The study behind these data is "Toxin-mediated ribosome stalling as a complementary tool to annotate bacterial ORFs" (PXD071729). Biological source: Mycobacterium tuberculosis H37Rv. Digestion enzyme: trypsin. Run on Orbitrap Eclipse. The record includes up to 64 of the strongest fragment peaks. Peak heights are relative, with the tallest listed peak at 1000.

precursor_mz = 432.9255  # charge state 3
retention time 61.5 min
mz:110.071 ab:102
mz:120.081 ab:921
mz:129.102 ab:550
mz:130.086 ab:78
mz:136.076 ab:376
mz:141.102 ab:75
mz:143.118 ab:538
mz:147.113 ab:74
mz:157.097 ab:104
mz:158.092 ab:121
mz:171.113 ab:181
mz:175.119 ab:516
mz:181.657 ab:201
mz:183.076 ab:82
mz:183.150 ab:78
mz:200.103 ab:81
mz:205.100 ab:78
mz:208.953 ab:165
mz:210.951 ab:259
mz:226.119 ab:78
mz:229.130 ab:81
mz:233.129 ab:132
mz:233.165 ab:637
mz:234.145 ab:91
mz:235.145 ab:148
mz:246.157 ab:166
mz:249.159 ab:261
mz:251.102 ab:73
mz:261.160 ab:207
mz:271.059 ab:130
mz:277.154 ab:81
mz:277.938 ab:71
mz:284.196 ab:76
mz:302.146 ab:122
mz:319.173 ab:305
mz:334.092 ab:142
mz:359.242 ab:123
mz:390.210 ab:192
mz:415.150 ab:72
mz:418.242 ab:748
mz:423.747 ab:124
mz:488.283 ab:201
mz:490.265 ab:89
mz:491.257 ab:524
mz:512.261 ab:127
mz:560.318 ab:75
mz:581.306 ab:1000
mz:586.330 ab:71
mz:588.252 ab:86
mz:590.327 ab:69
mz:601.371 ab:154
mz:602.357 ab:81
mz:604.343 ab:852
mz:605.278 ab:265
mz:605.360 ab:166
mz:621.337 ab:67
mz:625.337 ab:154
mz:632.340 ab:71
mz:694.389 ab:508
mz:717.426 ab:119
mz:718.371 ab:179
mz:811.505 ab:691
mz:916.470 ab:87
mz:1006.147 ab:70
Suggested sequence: AQSAKPLIEIAR [confident, 99%]
Modified residues: none; Chemical formula: C57H101N17O17; Matched intensity: 15%; Bond coverage: 7 of 11; Protein: DNA ligase D polymerase domain-containing protein (Rv0269c, P95226); Protein's organism: Mycobacterium tuberculosis; Residues the ladder does not order: A1-Q2, S3-K5, P6-L7
Peak assignments: 811.505 y7+; 175.119 y1+; 488.283 y4+; 246.157 y2+; 601.371 y5+; 359.242 y3+; 158.092 y1-NH3+; 183.076 b2-NH3+; 229.130 y2-NH3+; 200.103 b2+
Probably mixed in: GLLYVSGR [z=2] - 171.113 b2+; 284.196 b3+; 319.173 y3+; 418.242 y4+; 581.306 y5+; 694.389 y6+